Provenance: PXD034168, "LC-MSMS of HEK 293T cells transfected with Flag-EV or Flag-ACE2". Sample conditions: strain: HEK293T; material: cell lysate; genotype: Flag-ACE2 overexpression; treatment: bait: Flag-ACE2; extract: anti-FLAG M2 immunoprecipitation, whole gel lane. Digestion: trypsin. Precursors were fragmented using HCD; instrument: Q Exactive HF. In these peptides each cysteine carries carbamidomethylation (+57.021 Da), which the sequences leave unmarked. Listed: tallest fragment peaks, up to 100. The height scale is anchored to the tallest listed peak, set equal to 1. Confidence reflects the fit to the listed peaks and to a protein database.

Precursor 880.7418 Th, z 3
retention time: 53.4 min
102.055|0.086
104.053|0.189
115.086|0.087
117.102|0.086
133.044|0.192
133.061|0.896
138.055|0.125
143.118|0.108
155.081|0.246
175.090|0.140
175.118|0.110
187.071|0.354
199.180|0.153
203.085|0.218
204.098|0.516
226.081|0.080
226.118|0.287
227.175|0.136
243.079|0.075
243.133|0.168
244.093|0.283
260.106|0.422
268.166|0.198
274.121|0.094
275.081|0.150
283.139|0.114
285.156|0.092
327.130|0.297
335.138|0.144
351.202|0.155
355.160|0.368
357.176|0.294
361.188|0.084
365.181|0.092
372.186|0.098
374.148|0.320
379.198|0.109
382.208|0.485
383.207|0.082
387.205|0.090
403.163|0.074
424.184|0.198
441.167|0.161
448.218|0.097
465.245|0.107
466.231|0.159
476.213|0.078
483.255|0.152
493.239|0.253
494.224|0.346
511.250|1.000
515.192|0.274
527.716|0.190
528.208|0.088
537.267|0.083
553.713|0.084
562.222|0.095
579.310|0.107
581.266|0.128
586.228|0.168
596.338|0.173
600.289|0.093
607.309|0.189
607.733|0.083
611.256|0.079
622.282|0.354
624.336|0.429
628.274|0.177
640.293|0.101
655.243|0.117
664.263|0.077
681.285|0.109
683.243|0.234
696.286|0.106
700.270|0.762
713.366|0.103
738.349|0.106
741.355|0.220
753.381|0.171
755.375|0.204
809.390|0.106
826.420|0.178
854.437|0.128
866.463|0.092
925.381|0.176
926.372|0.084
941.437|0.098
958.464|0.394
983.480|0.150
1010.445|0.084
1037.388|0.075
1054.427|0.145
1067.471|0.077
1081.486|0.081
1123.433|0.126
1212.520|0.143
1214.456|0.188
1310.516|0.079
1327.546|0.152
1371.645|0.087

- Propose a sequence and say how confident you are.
  VCNPDNPQECLLLEPGLNEIMAN - 0.99

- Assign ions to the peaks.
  {"511.25": "int(PGLNE)", "133.06": "y1", "700.27": "b6", "204.10": "y2", "382.21": "int(PGLN)", "624.34": "int(PGLNEI)", "260.11": "b2", "958.46": "y9", "355.16": "int(PQE)", "187.07": "y2-NH3", "374.15": "b3", "327.13": "int(NPD)", "357.18": "int(LNE)", "515.19": "int(PQEC)", "683.24": "b6-NH3", "741.36": "int(PQECLL)", "268.17": "int(PGL)", "424.18": "int(PDNP)", "133.04": "C(cam) immonium", "104.05": "M immonium", "1214.46": "b10", "628.27": "int(PQECL)", "925.38": "b8", "586.23": "b5", "1327.55": "b11", "1054.43": "b9", "335.14": "y3", "681.29": "int(PDNPQE)", "941.44": "y9-NH3", "448.22": "y4", "285.16": "int(GLN)", "387.21": "int(CLL)", "102.06": "E immonium", "1310.52": "b11-NH3", "1037.39": "b9-NH3", "403.16": "int(ECL)"}

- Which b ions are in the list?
  b2, b3, b5, b6, b8, b9, b10 and b11.

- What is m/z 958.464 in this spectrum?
  At m/z 958.464 the ion is y9, which denotes the last 9 residues (PGLNEIMAN), charge 1+.

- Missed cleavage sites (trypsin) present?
  Missed cleavages: none.

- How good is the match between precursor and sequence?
  Against the calculated m/z of 880.7416, the error is +0.2 ppm.